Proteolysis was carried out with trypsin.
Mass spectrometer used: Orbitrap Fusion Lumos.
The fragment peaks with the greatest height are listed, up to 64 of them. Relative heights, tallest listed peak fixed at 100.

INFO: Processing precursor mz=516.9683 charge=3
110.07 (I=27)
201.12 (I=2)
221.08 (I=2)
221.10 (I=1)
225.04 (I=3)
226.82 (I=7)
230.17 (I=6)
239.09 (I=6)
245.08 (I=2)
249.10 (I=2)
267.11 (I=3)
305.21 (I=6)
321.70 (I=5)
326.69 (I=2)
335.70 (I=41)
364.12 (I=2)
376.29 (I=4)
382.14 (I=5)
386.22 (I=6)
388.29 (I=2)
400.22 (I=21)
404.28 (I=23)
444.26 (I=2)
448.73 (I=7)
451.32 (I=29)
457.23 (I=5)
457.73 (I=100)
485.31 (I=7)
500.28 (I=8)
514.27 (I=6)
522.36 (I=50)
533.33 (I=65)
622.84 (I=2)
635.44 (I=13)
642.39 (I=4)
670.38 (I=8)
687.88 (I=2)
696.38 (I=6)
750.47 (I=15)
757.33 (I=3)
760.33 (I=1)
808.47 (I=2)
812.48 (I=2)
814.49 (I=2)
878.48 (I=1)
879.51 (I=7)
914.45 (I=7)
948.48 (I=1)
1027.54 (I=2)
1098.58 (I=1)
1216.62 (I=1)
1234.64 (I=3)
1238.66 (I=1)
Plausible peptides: {"[+304.2071]-VEHEDIAK[+304.2071]": "99%"}
Mods: a TMTpro tag on the N-terminus and a TMTpro tag on K8; Neutral mass: 1547.883 Da
Fragment ions: b5++ at 457.73, b2 at 533.33, y2 at 522.36, b3++ at 335.70, y1 at 451.32, Imm-H at 110.07, b1 at 404.28, b4++ at 400.22, y4 at 750.47, y3 at 635.44, y6-NH3++ at 500.28, b3 at 670.38, b5-H2O++ at 448.73, b5 at 914.45, y5 at 879.51, cleaved tag at 305.21, b6++ at 514.27, int(HED) at 382.14, a1 at 376.29, a3 at 642.39, int(EH) at 267.11, int(EH-H2O) at 249.10, int(ED) at 245.08, b3-H2O++ at 326.69, int(HED-H2O) at 364.12, b6 at 1027.54, b7 at 1098.58